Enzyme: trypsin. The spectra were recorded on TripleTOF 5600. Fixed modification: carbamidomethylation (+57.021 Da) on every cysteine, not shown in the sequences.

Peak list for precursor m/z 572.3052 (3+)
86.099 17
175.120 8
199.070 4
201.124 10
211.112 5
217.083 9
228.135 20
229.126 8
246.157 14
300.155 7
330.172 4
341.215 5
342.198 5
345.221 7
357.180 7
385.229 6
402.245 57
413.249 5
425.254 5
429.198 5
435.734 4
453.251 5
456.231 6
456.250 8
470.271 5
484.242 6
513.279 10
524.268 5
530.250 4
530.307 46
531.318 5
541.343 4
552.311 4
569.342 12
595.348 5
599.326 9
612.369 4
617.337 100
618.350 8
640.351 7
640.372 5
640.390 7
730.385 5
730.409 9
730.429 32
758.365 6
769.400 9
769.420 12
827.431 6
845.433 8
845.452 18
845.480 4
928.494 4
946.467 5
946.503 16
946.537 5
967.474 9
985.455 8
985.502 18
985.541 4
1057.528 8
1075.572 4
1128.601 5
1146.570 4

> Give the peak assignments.
175.120 [y1] | 246.157 [y2] | 345.221 [y3] | 402.245 [y4] | 530.307 [y5] | 617.337 [y6] | 730.429 [y7] | 845.452 [y8] | 946.503 [y9] | 1146.570 [y11] | 228.135 [b2] | 341.215 [b3] | 456.250 [b4] | 640.372 [b6] | 769.400 [b7] | 985.502 [b9] | 229.126 [y2-NH3] | 513.279 [y5-NH3] | 599.326 [y6-H2O] | 827.431 [y8-H2O] | 928.494 [y9-H2O] | 1057.528 [y10-H2O] | 211.112 [b2-NH3] | 552.311 [b5-NH3] | 967.474 [b9-H2O] | 612.369 [a6] | 199.070 [int TD-H2O] | 201.124 [int LS] | 217.083 [int TD] | 300.155 [int DLA] | 357.180 [int QLD] | 429.198 [int DLAE] | 86.099 [immonium L/I]

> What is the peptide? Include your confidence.
VQLDLAETDLSQGVAR - 99%

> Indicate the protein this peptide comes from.
Extended synaptotagmin-1 (ESYT1, Q9BSJ8), residues 1076 to 1091.

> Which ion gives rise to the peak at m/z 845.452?
The peak at m/z 845.452 belongs to y8, i.e. the last 8 residues (DLSQGVAR), charge 1+.

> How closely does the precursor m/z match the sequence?
Calculated m/z 572.3039 implies an error of +2.4 ppm.

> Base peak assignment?
m/z 617.337 = y6; the last 6 residues (SQGVAR), charge 1+.